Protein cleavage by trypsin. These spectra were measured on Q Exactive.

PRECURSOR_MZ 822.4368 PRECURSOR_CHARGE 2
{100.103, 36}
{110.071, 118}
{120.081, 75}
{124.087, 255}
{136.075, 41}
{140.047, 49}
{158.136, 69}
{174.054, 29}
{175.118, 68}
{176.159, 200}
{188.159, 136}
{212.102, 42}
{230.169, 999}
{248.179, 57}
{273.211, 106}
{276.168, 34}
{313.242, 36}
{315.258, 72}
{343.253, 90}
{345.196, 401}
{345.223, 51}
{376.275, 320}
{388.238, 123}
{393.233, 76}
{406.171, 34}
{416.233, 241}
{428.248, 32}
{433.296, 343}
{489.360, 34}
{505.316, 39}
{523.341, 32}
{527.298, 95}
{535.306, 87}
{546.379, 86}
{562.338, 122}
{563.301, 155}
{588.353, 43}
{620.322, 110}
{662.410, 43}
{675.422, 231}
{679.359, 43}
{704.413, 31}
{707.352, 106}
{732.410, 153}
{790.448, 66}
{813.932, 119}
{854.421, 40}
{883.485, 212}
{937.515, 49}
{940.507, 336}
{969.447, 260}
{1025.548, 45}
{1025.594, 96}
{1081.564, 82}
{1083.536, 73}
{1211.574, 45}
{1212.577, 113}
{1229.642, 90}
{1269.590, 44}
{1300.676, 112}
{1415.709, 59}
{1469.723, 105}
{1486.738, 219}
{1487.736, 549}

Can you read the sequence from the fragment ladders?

Converting the precursor at m/z 822.4368 (2+) to neutral mass gives 1642.859 Da.

y ladder, starting at 19.018 for water plus a proton, read from the C-terminus:
y1 376.275: +357.257 = K(+229.16)
y2 433.296: +57.021 = G
y3 562.338: +129.042 = E
y4 675.422: +113.084 = L/I
y5 790.448: +115.026 = D
y6 937.515: +147.067 = F
y8 1081.564: +144.049 = a mass that would fit G + S
From the last y ion to the intact peptide (MH+): 562.30 = a mass that would fit F + W, after taking off the terminal +229.16

Start at 1.007 (a proton) and follow the b series from the N-terminus:
b1 345.196: +344.189 = maybe D, after taking off the terminal +229.16
b2 416.233: +71.037 = A
b3 563.301: +147.068 = F
b4 620.322: +57.021 = G
b5 707.352: +87.030 = S
b6 854.421: +147.069 = F
b7 969.447: +115.026 = D
b9 1211.574: +242.127 = a mass that would fit E + L/I
What is left from the last b ion to MH+ less water: 414.28 = a mass that would fit G + K(+229.16)

From these steps alone: <344.189>AFGSFDLEGK(+229.16). Mass does not tell L from I, so L stands for either.

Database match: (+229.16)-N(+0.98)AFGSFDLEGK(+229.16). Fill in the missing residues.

344.189 = (+229.16)-N(+0.98) (calculated 344.190)
Its calculated mass is 1642.861 Da, and the precursor gives 1642.859.

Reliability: 0.99
Interpreted peaks:
120.08,Imm-F
230.17,cleaved tag
345.20,b1
376.28,y1
388.24,a2
416.23,b2
433.30,y2
535.31,a3
562.34,y3
563.30,b3
620.32,b4
675.42,y4
679.36,a5
707.35,b5
790.45,y5
854.42,b6
937.52,y6
969.45,b7
1081.56,y8
1211.57,b9